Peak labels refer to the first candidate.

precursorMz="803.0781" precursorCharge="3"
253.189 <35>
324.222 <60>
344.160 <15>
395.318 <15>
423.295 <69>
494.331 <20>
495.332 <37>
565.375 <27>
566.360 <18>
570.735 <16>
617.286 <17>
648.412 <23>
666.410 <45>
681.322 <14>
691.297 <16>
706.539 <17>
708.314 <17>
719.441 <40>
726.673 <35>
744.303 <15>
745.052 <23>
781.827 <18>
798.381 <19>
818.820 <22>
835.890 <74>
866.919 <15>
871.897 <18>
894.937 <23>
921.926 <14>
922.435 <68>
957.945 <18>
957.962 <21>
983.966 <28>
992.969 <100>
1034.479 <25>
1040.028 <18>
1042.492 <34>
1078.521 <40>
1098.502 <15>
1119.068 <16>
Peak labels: [(681.322, "y11++"), (835.890, "y14++"), (921.926, "y16++"), (992.969, "y18++"), (1042.492, "y19++"), (253.189, "b2"), (324.222, "b3"), (423.295, "b4"), (494.331, "b5"), (565.375, "b6"), (666.410, "b7"), (983.966, "y18-H2O++"), (648.412, "b7-H2O"), (719.441, "b8-H2O")]
Possible peptides:
1. [Delta:H(2)C(2)]-LLAVAATAPPDAPNREEVFDER, toss-up, 40%
Measured neutral mass: 2406.212 Da

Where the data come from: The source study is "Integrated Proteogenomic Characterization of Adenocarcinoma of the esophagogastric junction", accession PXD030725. Sample species: Homo sapiens. Conditions of this sample: material: esophagogastric junction tissue. The peptides result from digestion with trypsin. These spectra were measured on autoflex.